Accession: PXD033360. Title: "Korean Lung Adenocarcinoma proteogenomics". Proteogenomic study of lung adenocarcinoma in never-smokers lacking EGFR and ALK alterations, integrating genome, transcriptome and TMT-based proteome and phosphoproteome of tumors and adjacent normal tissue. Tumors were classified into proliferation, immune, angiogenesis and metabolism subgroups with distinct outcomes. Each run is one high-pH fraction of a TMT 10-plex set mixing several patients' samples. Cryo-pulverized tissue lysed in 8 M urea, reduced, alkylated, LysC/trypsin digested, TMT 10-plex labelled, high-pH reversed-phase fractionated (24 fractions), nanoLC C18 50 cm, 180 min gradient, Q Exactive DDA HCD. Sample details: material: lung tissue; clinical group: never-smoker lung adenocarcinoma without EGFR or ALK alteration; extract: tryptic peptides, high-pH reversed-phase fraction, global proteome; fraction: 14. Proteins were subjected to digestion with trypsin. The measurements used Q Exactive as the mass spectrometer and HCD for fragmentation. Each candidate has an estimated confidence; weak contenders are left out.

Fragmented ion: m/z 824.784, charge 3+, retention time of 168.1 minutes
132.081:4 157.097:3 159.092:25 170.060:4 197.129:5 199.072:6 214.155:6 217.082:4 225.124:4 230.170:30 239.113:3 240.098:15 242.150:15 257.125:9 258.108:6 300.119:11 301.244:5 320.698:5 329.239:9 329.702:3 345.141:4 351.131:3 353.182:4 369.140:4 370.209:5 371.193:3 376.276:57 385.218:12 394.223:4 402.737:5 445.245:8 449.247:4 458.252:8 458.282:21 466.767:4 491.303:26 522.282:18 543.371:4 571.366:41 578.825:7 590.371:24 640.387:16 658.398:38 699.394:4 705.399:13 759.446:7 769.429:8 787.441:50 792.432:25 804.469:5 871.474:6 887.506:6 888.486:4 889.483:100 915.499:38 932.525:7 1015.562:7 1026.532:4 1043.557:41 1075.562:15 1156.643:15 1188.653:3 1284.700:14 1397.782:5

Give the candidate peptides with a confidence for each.
[+229.1629]-VELSEQQLQLWPSDVDK[+229.1629]
Match probability: 99%

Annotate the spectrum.
376.276 y1, 491.303 y2, 590.371 y3, 705.399 y4, 792.432 y5, 889.483 y6, 445.245 y6(2+), 1075.562 y7, 1188.653 y8, 329.239 b1, 458.282 b2, 571.366 b3, 658.398 b4, 787.441 b5, 915.499 b6, 1043.557 b7, 1156.643 b8, 1284.700 b9, 1397.782 b10, 871.474 y6-H2O, 640.387 b4-H2O, 769.429 b5-H2O, 1026.532 b7-NH3, 301.244 a1, 543.371 a3, 759.446 a5, 887.506 a6, 1015.562 a7, 199.072 internal SE-H2O, 214.155 internal QL-CO, 217.082 internal SE, 240.098 internal EQ-H2O, 242.150 internal QL, 257.125 internal QQ, 258.108 internal EQ, 300.119 internal PSD, 345.141 internal SEQ, 370.209 internal QQL, 159.092 imm(W), 230.170 intact tag

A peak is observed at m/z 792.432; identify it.
The identity of the m/z 792.432 peak is y5: the last 5 residues (SDVDK), charge 1+.

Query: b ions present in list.
b1, b2, b3, b4, b5, b6, b7, b8, b9 and b10.

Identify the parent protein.
2',3'-cyclic-nucleotide 3'-phosphodiesterase (CNP, P09543), residues 300 to 316.